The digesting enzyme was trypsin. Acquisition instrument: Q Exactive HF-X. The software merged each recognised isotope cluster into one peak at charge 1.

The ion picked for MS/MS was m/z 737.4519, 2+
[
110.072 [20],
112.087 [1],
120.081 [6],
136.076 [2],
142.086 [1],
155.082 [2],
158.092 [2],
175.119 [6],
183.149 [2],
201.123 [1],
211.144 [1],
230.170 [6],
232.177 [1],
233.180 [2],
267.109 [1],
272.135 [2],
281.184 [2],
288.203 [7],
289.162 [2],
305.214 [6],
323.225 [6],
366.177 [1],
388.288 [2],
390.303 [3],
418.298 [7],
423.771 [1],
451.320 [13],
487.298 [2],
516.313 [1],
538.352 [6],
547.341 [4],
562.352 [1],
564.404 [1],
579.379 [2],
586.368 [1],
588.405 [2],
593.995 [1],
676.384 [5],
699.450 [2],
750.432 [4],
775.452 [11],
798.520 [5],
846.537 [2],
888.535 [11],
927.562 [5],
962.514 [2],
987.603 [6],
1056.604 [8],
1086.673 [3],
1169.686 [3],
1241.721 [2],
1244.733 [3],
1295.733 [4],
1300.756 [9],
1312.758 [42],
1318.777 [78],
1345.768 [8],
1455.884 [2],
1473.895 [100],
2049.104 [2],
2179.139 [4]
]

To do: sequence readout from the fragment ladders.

The precursor at m/z 737.4519 with charge 2+ has a neutral mass of 1472.889 Da.

Series: y; read from: C-terminus; start: water plus a proton (19.018):
y1 175.119: +156.101 = R
y(n) 289.162: +114.043 = a mass that would fit N, or G + G
y(n) 487.298: +198.136 = a mass that would fit V + V
y(n) 586.368: +99.070 = V
y(n) 699.450: +113.082 = L/I
y(n) 798.520: +99.070 = V
y(n) 927.562: +129.042 = E
y(n) 1056.604: +129.042 = E
Last y -> MH+ (whole peptide): 417.29 = L/I with the terminal +304.21

b series, N-terminal end first, starting from the mass of a proton (1.007):
b1 418.298: +417.291 = L/I with the terminal +304.21
b2 547.341: +129.043 = E
b3 676.384: +129.043 = E
b4 775.452: +99.068 = V
b5 888.535: +113.083 = L/I
b6 987.603: +99.068 = V
b7 1086.673: +99.070 = V

Given the precursor mass, the b ion at 1086.673 and the y ion at 289.162 break bonds that are 99.07 apart: V

Reading, N- to C-terminus: (tmtpro)-LEEVLVVV(114.043 Da)R (unresolved stretches are given as masses). L stands for leucine or isoleucine, which have the same mass.

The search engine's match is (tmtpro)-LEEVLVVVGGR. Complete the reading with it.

- GG: calculated 114.043, observed 114.043
Its calculated mass is 1472.889 Da, and the precursor gives 1472.889.

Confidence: high, 99%
Peak identities:
* 112.087 = immonium R-NH3
* 158.092 = y1-NH3
* 175.119 = y1
* 272.135 = y3-NH3
* 289.162 = y3
* 305.214 = cleaved tag
* 390.303 = a1
* 418.298 = b1
* 487.298 = y5
* 547.341 = b2
* 586.368 = y6
* 676.384 = b3
* 699.450 = y7
* 775.452 = b4
* 798.520 = y8
* 888.535 = b5
* 927.562 = y9
* 987.603 = b6
* 1056.604 = y10
* 1086.673 = b7
* 1473.895 = prec